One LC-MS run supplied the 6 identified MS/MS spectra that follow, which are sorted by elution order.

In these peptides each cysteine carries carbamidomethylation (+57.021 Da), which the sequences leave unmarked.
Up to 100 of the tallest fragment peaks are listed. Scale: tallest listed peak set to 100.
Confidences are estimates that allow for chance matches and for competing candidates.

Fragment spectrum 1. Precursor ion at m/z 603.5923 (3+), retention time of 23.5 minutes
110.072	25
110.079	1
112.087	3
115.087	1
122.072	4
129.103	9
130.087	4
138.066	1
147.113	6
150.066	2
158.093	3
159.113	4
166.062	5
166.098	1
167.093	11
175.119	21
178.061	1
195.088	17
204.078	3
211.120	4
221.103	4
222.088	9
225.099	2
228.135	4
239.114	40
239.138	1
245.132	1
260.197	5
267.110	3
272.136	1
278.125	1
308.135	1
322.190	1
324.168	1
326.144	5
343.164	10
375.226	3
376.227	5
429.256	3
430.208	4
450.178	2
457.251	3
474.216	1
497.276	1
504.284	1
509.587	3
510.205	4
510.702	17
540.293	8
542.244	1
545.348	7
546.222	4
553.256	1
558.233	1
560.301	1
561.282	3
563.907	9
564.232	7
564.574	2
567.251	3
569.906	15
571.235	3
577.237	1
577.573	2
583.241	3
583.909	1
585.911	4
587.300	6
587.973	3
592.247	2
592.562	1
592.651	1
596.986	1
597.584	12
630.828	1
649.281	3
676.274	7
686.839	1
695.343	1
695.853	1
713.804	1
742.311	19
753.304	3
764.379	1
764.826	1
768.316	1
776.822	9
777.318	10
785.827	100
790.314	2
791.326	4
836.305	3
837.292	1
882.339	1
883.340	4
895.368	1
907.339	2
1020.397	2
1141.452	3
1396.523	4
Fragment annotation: 175.119 = y1+ +R | 450.178 = y3+ +CD | 676.274 = y5+ +PE | 836.305 = y6+ +C | 907.339 = y7+ +A | 1141.452 = y9+ +PH | 571.235 = y9++ | 649.281 = y10++ +R | 713.804 = y11++ +E | 742.311 = y12++ +G | 785.827 = y13++ +S | 569.906 = y14+++ +H | 239.114 = b2+ +TH | 326.144 = b3+ +S | 567.251 = b10++ | 158.093 = y1-NH3+ | 272.136 = y2-H2O+ | 776.822 = y13-H2O++ | 777.318 = y13-NH3++ | 221.103 = b2-H2O+ | 308.135 = b3-H2O+ | 211.120 = a2+ | 597.584 = precursor-H2O+++ | 225.099 = internal-HS | 110.072 = immonium H | 112.087 = immonium R-NH3
Leading candidate: THSGERPHACPECDR
P(correct): 99%

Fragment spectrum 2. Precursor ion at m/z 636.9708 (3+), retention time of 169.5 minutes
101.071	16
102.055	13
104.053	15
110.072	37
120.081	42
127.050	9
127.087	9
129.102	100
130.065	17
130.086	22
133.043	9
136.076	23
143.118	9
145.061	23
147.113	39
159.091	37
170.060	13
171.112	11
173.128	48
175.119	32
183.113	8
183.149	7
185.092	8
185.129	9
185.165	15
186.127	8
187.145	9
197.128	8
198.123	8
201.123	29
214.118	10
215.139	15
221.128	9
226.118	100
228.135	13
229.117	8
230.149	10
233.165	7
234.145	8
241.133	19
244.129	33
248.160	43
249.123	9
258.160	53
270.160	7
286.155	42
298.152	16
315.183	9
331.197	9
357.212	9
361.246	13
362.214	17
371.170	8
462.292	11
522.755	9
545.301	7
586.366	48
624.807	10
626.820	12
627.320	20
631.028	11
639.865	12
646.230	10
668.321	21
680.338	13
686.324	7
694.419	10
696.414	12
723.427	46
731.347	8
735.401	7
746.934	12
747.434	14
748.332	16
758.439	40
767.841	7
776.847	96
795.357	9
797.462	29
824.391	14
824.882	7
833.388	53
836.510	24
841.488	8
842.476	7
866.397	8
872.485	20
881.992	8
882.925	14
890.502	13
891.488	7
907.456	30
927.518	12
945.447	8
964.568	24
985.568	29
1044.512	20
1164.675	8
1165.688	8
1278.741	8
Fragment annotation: 147.113 = y1+ +K | 248.160 = y2+ +T | 361.246 = y3+ +L | 462.292 = y4+ +T | 735.401 = y6+ +CL | 907.456 = y8+ +GD | 1044.512 = y9+ +H | 522.755 = y9++ | 624.807 = y11++ +GF | 668.321 = y12++ +S | 748.332 = y13++ +C | 776.847 = y14++ +G | 833.388 = y15++ +I | 882.925 = y16++ +V | 145.061 = b1+ +(+43.01)-T | 244.129 = b2+ +V | 357.212 = b3+ +I | 129.102 = y1-H2O+ | 130.086 = y1-NH3+ | 230.149 = y2-H2O+ | 767.841 = y14-H2O++ | 824.391 = y15-H2O++ | 824.882 = y15-NH3++ | 226.118 = b2-H2O+ | 110.072 = immonium H | 120.081 = immonium F | 133.043 = immonium C(cam)
Leading candidate: (+43.01)-TVIGCSGFHGDCLTLTK
P(correct): 99%

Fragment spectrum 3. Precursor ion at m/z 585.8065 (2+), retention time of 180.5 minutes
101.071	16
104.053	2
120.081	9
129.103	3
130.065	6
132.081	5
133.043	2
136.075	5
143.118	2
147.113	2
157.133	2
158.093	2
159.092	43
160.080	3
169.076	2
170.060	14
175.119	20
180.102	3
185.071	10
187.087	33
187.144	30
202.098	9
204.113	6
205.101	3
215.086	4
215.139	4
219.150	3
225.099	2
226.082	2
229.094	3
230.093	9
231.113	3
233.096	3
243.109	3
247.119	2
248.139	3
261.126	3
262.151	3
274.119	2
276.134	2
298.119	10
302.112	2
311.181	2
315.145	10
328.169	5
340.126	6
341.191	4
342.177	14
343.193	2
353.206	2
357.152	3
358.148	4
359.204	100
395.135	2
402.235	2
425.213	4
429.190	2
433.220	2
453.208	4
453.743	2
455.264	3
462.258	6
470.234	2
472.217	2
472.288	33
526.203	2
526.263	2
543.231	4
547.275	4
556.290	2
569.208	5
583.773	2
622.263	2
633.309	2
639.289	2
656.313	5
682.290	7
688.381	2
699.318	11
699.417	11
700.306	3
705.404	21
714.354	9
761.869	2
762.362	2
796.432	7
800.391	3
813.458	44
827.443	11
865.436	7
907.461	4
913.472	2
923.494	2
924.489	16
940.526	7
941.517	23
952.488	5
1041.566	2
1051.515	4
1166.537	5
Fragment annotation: 175.119 = y1+ +R | 262.151 = y2+ +S | 359.204 = y3+ +P | 472.288 = y4+ +L | 699.417 = y6+ +NL | 813.458 = y7+ +N | 941.517 = y8+ +Q | 230.093 = b1+ +(+43.01)-W | 358.148 = b2+ +Q | 699.318 = b5+ +NNL | 158.093 = y1-NH3+ | 341.191 = y3-H2O+ | 342.177 = y3-NH3+ | 455.264 = y4-NH3+ | 796.432 = y7-NH3+ | 924.489 = y8-NH3+ | 462.258 = y8-H2O++ | 569.208 = b4-NH3+ | 682.290 = b5-NH3+ | 202.098 = a1+ | 229.094 = internal-NN | 243.109 = internal-QN | 357.152 = internal-QNN | 470.234 = internal-QNNL | 101.071 = immonium Q | 159.092 = immonium W
Leading candidate: (+43.01)-WQNNLLPSR
P(correct): 99%

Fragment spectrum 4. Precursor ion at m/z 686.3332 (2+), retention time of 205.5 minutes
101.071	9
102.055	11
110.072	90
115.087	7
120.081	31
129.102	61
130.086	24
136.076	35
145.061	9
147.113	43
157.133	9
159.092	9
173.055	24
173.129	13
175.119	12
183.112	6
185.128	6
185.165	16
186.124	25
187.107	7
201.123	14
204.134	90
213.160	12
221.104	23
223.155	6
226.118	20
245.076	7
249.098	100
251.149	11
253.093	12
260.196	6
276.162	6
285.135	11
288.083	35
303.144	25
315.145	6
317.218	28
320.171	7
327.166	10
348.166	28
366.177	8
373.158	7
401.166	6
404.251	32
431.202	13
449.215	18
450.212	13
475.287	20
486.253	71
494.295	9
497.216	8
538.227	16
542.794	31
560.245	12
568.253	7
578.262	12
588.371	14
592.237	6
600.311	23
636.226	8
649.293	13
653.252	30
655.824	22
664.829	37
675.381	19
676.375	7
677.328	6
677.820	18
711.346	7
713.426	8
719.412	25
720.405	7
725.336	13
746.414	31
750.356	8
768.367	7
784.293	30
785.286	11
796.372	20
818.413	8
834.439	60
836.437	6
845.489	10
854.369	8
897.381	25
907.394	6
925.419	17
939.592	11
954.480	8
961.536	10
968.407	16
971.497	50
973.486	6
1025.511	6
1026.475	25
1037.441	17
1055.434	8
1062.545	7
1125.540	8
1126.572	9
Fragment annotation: 147.113 = y1+ +K | 204.134 = y2+ +G | 317.218 = y3+ +L | 404.251 = y4+ +S | 475.287 = y5+ +A | 588.371 = y6+ +L | 719.412 = y7+ +M | 834.439 = y8+ +D | 971.497 = y9+ +H | 486.253 = y9++ | 542.794 = y10++ +L | 600.311 = y11++ +D | 173.055 = b1+ +(+43.01)-E | 288.083 = b2+ +D | 401.166 = b3+ +L | 538.227 = b4+ +H | 653.252 = b5+ +D | 784.293 = b6+ +M | 897.381 = b7+ +L | 968.407 = b8+ +A | 129.102 = y1-H2O+ | 130.086 = y1-NH3+ | 186.124 = y2-H2O+ | 187.107 = y2-NH3+ | 954.480 = y9-NH3+ | 1037.441 = b9-H2O+ | 145.061 = a1+ | 677.328 = precursor-H2O++ | 677.820 = precursor-NH3++ | 157.133 = internal-LA-CO | 173.129 = internal-SL-CO | 183.112 = internal-SL-H2O | 185.128 = internal-LA | 201.123 = internal-SL | 223.155 = internal-LH-CO | 251.149 = internal-LH | 253.093 = internal-HD | 366.177 = internal-DLH | 497.216 = internal-LHDM | 102.055 = immonium E | 110.072 = immonium H
Leading candidate: (+43.01)-EDLHDMLASLGK
P(correct): 99%

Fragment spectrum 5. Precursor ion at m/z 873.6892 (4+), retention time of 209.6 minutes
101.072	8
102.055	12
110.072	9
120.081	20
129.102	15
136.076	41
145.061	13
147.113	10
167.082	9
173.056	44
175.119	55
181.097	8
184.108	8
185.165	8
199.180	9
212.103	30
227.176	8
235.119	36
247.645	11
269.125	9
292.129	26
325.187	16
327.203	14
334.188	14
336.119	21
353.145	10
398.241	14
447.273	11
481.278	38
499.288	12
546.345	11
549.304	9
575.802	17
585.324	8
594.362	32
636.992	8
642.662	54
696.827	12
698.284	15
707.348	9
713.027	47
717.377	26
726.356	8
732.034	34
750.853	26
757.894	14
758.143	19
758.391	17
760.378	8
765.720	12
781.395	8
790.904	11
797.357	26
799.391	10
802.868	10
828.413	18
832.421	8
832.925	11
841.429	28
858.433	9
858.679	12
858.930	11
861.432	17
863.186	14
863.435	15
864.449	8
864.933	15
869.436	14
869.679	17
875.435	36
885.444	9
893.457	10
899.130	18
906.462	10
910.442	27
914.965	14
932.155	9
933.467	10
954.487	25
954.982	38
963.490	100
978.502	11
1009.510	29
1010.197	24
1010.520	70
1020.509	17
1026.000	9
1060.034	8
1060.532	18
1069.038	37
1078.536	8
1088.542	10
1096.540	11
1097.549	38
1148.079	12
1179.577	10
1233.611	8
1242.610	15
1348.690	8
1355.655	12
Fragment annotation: 175.119 = y1+ +R | 247.645 = y3++ +YR | 575.802 = y8++ | 790.904 = y12++ | 841.429 = y13++ +T | 914.965 = y14++ +F | 963.490 = y15++ +P | 642.662 = y15+++ | 1020.509 = y16++ +N | 1069.038 = y17++ +P | 713.027 = y17+++ | 1097.549 = y18++ +G | 732.034 = y18+++ | 1148.079 = y19++ +T | 765.720 = y19+++ | 828.413 = y21+++ +ST | 861.432 = y22+++ +V | 899.130 = y23+++ +I | 932.155 = y24+++ +V | 1010.197 = y26+++ +PH | 757.894 = y26++++ | 173.056 = b1+ +(+43.01)-E | 336.119 = b2+ +Y | 698.284 = b5+ +QPH | 797.357 = b6+ +V | 910.442 = b7+ +I | 1009.510 = b8+ +V | 1096.540 = b9+ +S | 1355.655 = b12+ +TTG | 954.487 = y15-H2O++ | 954.982 = y15-NH3++ | 1060.034 = y17-H2O++ | 1060.532 = y17-NH3++ | 1088.542 = y18-H2O++ | 1078.536 = b9-H2O+ | 1179.577 = b10-H2O+ | 145.061 = a1+ | 869.436 = precursor-NH3++++ | 184.108 = internal-PN-CO | 212.103 = internal-PN | 235.119 = internal-PH | 269.125 = internal-GPN | 292.129 = internal-YQ | 334.188 = internal-PHV | 447.273 = internal-PHVI | 101.072 = immonium Q | 102.055 = immonium E | 110.072 = immonium H | 120.081 = immonium F | 136.076 = immonium Y | 758.143 = y26++++ M+1 | 758.391 = y26++++ M+2 | 869.679 = precursor-NH3++++ M+1
Leading candidate: (+43.01)-EYQPHVIVSTTGPNPFTTLTDRELEEYRR
P(correct): 99%

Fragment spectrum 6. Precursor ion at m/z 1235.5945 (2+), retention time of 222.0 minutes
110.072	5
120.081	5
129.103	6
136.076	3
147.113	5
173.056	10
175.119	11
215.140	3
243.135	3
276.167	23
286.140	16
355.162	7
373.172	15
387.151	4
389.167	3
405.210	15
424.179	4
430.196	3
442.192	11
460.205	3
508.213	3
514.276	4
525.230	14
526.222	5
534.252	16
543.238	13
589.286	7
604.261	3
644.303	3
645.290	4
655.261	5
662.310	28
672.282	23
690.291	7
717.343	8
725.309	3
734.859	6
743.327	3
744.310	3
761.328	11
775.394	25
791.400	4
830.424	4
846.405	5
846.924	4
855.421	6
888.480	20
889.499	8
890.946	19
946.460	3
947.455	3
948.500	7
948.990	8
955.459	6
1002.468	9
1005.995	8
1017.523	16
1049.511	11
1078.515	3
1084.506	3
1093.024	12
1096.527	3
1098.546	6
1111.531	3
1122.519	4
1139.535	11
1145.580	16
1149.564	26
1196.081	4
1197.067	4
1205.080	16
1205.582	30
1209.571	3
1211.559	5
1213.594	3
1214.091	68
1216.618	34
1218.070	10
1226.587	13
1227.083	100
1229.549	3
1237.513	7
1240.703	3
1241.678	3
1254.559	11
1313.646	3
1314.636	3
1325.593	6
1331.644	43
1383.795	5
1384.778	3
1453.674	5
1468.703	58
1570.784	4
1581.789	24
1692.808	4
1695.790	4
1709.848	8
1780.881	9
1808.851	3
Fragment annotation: 175.119 = y1+ +R | 276.167 = y2+ +T | 405.210 = y3+ +E | 534.252 = y4+ +E | 662.310 = y5+ +Q | 775.394 = y6+ +L | 888.480 = y7+ +L | 1017.523 = y8+ +E | 1145.580 = y9+ +Q | 1216.618 = y10+ +A | 1331.644 = y11+ +D | 1468.703 = y12+ +H | 734.859 = y12++ | 1581.789 = y13+ +L | 791.400 = y13++ | 1709.848 = y14+ +Q | 855.421 = y14++ | 1780.881 = y15+ +A | 890.946 = y15++ | 955.459 = y16++ +E | 1005.995 = y17++ +T | 1049.511 = y18++ +S | 1093.024 = y19++ +S | 1149.564 = y20++ +L | 173.056 = b1+ +(+43.01)-E | 286.140 = b2+ +L | 373.172 = b3+ +S | 460.205 = b4+ +S | 690.291 = b6+ +TE | 761.328 = b7+ +A | 1002.468 = b9+ +QL | 1139.535 = b10+ +H | 1254.559 = b11+ +D | 1325.593 = b12+ +A | 1695.790 = b15+ +QEL | 644.303 = y5-H2O+ | 645.290 = y5-NH3+ | 1692.808 = y14-NH3+ | 946.460 = y16-H2O++ | 1084.506 = y19-NH3++ | 355.162 = b3-H2O+ | 442.192 = b4-H2O+ | 543.238 = b5-H2O+ | 672.282 = b6-H2O+ | 743.327 = b7-H2O+ | 1111.531 = a10+ | 1226.587 = precursor-H2O++ | 1227.083 = precursor-NH3++ | 215.140 = internal-EL-CO | 243.135 = internal-EL | 387.151 = internal-QEE | 389.167 = internal-STEA | 430.196 = internal-TEAQ | 110.072 = immonium H
Leading candidate: (+43.01)-ELSSTEAQLHDAQELLQEETR
P(correct): 99%

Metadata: Origin (species): Homo sapiens. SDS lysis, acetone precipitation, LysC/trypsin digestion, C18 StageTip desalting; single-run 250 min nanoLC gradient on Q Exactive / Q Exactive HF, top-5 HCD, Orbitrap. Sample details: material: cell line; strain: SNU119. Proteolytic enzyme: trypsin. Fragmentation was carried out by HCD.